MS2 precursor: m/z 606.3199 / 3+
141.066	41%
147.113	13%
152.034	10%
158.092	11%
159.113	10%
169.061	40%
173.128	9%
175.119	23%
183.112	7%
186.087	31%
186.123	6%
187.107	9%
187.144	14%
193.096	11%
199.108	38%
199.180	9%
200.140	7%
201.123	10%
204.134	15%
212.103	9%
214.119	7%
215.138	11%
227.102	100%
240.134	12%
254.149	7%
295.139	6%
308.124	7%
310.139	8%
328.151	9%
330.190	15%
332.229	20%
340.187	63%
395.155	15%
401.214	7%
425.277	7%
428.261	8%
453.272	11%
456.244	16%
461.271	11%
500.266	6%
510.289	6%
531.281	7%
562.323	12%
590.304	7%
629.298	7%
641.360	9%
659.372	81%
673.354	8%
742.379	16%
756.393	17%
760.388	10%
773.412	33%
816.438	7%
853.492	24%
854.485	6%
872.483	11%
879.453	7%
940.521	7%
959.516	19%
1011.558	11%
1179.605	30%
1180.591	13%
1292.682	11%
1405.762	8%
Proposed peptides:
1) ANPELLGYSVNPTEKGK: 0.99
Matched intensity: 69%
Bond coverage: 13 of 16
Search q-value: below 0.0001
Organism: Equus caballus
Measured neutral mass: 1815.938 Da
Stretches of unproven order: A1-N2, P3-E4, G7-Y8
Fragment assignments: 147.113 = y1, 158.092 = a2, 169.061 = b2-NH3, 186.087 = b2, 186.123 = y2-H2O, 187.107 = y2-NH3, 199.108 = int(PT), 204.134 = y2, 212.103 = int(NP), 214.119 = int(VN), 227.102 = int(PE), 308.124 = int(GYS), 310.139 = int(PTE-H2O), 328.151 = int(PTE), 330.190 = y6 2+, 332.229 = y3, 340.187 = int(PEL), 395.155 = b4-NH3, 453.272 = int(PELL), 456.244 = int(PTEK), 461.271 = y4, 510.289 = int(PELLG), 562.323 = y5, 590.304 = y11 2+, 641.360 = y6-H2O, 659.372 = y6, 673.354 = int(PELLGY), 756.393 = y7-NH3, 773.412 = y7, 816.438 = y15 2+, 872.483 = y8, 959.516 = y9, 1179.605 = y11, 1292.682 = y12, 1405.762 = y13

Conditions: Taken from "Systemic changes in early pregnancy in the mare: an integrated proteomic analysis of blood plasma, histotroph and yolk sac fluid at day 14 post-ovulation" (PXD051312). Derived from Equus caballus. Proteins were digested with trypsin. The fragmentation method was HCD.